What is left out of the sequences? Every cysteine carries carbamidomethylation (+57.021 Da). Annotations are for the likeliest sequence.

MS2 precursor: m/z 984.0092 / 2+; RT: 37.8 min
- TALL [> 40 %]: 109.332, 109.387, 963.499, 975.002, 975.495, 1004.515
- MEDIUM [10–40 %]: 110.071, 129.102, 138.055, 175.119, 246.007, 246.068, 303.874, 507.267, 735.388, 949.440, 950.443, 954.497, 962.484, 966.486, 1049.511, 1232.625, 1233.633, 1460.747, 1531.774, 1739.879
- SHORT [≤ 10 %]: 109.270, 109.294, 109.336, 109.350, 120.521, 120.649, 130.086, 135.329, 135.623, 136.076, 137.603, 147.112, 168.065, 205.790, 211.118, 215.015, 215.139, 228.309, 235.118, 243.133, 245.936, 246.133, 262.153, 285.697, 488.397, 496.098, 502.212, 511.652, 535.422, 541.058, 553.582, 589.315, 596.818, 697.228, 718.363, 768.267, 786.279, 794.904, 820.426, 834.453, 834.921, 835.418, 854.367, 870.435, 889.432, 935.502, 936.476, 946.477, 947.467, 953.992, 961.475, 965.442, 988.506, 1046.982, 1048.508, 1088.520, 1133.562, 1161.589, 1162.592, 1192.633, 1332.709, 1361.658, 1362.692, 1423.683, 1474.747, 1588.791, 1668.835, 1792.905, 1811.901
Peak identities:
- 175.12: y1 +R
- 507.27: y4 +QGF
- 820.43: y7 +ALE
- 1004.52: y9 +PS
- 1133.56: y10 +E
- 1232.63: y11 +V
- 1361.66: y12 +E
- 1474.75: y13 +L
- 1531.77: y14 +G
- 1668.84: y15 +H
- 834.92: y15++
- 1739.88: y16 +A
- 870.44: y16++
- 735.39: b7
- 834.45: b8 +V
- 963.50: b9 +E
- 1460.75: b14
- 1588.79: b15 +Q
- 794.90: b15++
- 1792.91: b17 +GF
- 211.12: b2-NH3
- 589.32: b6-NH3
- 718.36: b7-NH3
- 946.48: b9-NH3
- 935.50: a9
- 975.00: precursor-H2O++
- 975.50: precursor-NH3++
- 215.14: internal-LE-CO
- 243.13: internal-LE
- 110.07: Imm-H
- 835.42: y15++ iso1
- 1233.63: y11 iso1
Best match: ARAHGLEVEPSALEQGFR (prob. 99%)
Mass error: +0.9 ppm
Matched intensity: 51%
Cleavages seen: 12 of 17
Species: Homo sapiens
Precursor neutral mass: 1966.004 Da
Order not shown by the fragments: A1-R2, P10-S11, A12-E14, G16-F17

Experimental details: The sample originates from Homo sapiens. Experimental condition: material: right atrium biopsy; clinical group: mitral valve regurgitation; fraction: 10. Proteins were subjected to digestion with trypsin. These are HCD spectra acquired on Q Exactive.